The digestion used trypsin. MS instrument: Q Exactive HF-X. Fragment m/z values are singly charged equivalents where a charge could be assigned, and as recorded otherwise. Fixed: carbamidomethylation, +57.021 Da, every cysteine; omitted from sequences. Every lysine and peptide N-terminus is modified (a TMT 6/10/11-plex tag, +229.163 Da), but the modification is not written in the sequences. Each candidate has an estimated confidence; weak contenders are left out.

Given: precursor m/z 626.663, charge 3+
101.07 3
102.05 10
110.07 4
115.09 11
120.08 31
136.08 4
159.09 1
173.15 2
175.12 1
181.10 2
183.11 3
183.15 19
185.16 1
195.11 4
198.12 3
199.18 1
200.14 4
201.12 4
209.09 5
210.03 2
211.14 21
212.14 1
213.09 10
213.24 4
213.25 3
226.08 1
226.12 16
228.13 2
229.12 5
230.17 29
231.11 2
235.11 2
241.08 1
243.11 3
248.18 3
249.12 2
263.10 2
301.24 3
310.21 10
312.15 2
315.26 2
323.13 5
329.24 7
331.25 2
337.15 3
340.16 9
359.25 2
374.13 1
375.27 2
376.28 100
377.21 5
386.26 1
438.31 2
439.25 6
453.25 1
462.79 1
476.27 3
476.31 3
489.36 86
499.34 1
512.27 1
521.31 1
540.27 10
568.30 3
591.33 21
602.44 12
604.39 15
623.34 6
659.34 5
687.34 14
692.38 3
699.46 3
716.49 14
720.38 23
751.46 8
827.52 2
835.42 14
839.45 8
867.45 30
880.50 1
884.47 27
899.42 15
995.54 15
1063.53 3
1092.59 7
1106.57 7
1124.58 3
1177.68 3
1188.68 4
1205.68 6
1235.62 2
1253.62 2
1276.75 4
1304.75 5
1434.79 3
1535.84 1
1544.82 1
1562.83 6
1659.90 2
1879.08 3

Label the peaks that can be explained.
y1 376.28, y2 489.36, y3 604.39, y4 751.46, y5 880.50, b1 377.21, b2 540.27, b3 687.34, b5 899.42, y1-NH3 359.25, b2-CH4SO 476.27, b3-CH4SO 623.34, b5-CH4SO 835.42, b7-CH4SO 1063.53, a2 512.27, a3 659.34, int(PDV) 312.15, imm E 102.05, imm F 120.08, imm Y 136.08, whole tag 230.17

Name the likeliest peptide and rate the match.
M(ox)YFPDVEFDIK
Probability correct: 0.99

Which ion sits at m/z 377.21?
The signal at m/z 377.21 corresponds to b1, namely the first residue (M), charge 1+.

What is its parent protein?
Neuroblast differentiation-associated protein AHNAK (AHNAK, Q09666), residues 5088 to 5098.